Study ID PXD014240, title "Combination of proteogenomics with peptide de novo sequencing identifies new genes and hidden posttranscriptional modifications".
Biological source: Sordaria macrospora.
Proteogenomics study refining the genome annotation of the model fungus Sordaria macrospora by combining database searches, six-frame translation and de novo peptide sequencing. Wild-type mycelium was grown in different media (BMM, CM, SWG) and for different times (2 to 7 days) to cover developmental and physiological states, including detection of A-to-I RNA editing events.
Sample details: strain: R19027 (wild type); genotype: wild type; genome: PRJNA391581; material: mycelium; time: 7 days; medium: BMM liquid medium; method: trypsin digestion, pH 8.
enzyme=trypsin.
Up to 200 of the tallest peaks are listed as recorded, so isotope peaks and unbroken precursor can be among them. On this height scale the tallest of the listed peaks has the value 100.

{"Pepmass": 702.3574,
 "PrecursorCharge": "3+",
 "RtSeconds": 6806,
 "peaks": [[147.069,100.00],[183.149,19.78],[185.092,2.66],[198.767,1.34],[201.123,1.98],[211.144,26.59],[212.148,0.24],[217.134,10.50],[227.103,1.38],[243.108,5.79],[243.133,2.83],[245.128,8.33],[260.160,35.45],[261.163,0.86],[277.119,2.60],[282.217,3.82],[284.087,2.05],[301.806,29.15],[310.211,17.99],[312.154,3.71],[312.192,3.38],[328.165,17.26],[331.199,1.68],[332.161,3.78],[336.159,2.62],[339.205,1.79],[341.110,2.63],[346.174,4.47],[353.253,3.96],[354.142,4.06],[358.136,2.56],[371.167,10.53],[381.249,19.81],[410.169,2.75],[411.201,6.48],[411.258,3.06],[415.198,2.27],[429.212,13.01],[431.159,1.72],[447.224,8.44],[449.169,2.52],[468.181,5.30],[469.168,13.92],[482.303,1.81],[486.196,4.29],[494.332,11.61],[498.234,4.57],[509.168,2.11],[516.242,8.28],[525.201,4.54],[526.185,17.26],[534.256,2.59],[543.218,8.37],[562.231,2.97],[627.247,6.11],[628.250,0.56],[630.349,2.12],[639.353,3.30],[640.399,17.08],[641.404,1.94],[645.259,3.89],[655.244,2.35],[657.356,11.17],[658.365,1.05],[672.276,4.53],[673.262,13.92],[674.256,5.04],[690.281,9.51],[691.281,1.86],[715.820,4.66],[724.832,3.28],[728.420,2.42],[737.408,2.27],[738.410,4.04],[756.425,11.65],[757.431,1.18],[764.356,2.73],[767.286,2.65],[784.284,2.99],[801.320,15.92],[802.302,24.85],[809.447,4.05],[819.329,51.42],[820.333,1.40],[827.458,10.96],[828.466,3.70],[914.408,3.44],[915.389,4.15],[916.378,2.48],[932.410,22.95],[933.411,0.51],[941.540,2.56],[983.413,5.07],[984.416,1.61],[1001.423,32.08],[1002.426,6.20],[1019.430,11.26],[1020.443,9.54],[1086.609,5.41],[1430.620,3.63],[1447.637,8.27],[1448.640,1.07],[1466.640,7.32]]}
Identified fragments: 260.160 -> y2, 331.199 -> y3, 640.399 -> y6, 1086.609 -> y10, 243.108 -> b3, 371.167 -> b4, 486.196 -> b5, 543.218 -> b6, 690.281 -> b7, 819.329 -> b8, 932.410 -> b9, 1019.430 -> b10, 243.133 -> y2-NH3, 354.142 -> b4-NH3, 468.181 -> b5-H2O, 469.168 -> b5-NH3, 525.201 -> b6-H2O, 526.185 -> b6-NH3, 672.276 -> b7-H2O, 673.262 -> b7-NH3, 801.320 -> b8-H2O, 802.302 -> b8-NH3, 914.408 -> b9-H2O, 915.389 -> b9-NH3, 1001.423 -> b10-H2O, 1447.637 -> b14-H2O, 183.149 -> PL-CO internal, 185.092 -> SP internal, 201.123 -> IS internal, 211.144 -> PL internal, 217.134 -> PF-CO internal, 245.128 -> PF internal, 277.119 -> FE internal, 310.211 -> PLV internal, 312.192 -> TPL internal, 328.165 -> PFT-H2O internal, 332.161 -> SPF internal, 346.174 -> PFT internal, 358.136 -> GGQD internal, 381.249 -> PLVA internal, 411.258 -> TPLV internal, 447.224 -> GFEI internal, 449.169 -> DGFE internal, 494.332 -> PLVAL internal, 657.356 -> PFTTPL internal, 212.148 -> PL internal iso1, 261.163 -> y2 iso1, 641.404 -> y6 iso1, 658.365 -> PFTTPL internal iso1, 691.281 -> b7 iso1, 820.333 -> b8 iso1, 933.411 -> b9 iso1, 1002.426 -> b10-H2O iso1, 1448.640 -> b14-H2O iso1
Peptide: QGGQDGFEISPFTTPLVALQ, probability 99%
Mods: none | Molecular formula: C95H145N23O31 | Theoretical neutral mass: 2104.0477 Da | Intensity explained: 63% | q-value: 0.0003 | Neutral mass: 2104.050 Da